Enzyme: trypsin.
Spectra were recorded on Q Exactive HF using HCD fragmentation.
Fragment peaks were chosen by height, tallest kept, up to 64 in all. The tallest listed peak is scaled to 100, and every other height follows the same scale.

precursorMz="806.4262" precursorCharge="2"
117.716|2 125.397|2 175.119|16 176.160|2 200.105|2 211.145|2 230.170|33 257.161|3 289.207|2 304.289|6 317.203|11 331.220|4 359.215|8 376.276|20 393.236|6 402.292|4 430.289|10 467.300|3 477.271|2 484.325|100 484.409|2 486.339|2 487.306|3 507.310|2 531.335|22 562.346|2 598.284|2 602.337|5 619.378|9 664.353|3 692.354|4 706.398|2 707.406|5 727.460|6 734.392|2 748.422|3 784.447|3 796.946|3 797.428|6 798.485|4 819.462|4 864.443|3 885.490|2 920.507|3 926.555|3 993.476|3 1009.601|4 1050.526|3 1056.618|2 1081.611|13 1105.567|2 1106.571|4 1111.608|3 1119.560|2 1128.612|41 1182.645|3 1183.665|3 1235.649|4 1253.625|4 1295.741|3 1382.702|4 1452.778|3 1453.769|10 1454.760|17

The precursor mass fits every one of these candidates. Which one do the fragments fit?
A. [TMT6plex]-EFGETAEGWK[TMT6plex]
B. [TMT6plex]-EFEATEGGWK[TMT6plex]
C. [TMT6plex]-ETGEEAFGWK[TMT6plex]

The peptide is [TMT6plex]-EFGETAEGWK[TMT6plex] (A).

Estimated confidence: almost certain
Peak assignments:
m/z 230.170: intact tag
m/z 331.220: a(1)
m/z 359.215: b(1)
m/z 376.276: y(1)
m/z 619.378: y(3)
m/z 664.353: a(4)
m/z 692.354: b(4)
m/z 748.422: y(4)
m/z 797.428: prec-H2O(2+)
m/z 819.462: y(5)
m/z 864.443: b(6)
m/z 920.507: y(6)
m/z 993.476: b(7)
m/z 1106.571: y(8)